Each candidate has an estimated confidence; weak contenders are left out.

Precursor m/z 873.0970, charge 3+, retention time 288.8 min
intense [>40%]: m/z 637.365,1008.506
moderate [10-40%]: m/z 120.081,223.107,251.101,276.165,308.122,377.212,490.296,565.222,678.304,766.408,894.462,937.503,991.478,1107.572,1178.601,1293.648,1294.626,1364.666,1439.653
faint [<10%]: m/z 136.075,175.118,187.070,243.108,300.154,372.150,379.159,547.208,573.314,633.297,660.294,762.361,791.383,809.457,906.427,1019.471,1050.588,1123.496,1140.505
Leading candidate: SYGAGELLDFSLADAVNQEFLTTR, probability 99%
Modified residues: none | Chemical formula: C116H177N29O40 | Precursor mass error: -0.6 ppm | Protein: Desmin (DES, P17661) | Measured neutral mass: 2616.269 Da
Peak identities: imm F = 120.081; imm Y = 136.075; y1 = 175.118; internal-GE = 187.070; a2 = 223.107; internal-NQ = 243.108; b2 = 251.101; y2 = 276.165; internal-GEL = 300.154; b3 = 308.122; internal-NQE = 372.150; y3 = 377.212; b4 = 379.159; y4 = 490.296; b6-H2O = 547.208; b6 = 565.222; y5 = 637.365; b7-H2O = 660.294; b7 = 678.304; y6 = 766.408; b8 = 791.383; y7 = 894.462; y8-NH3 = 991.478; y8 = 1008.506; y9 = 1107.572; b11 = 1140.505; y10 = 1178.601; y11 = 1293.648; y12 = 1364.666; b14 = 1439.653

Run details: Organism of origin: Homo sapiens. Sample conditions: fraction: 01. Fragment ions were generated by HCD.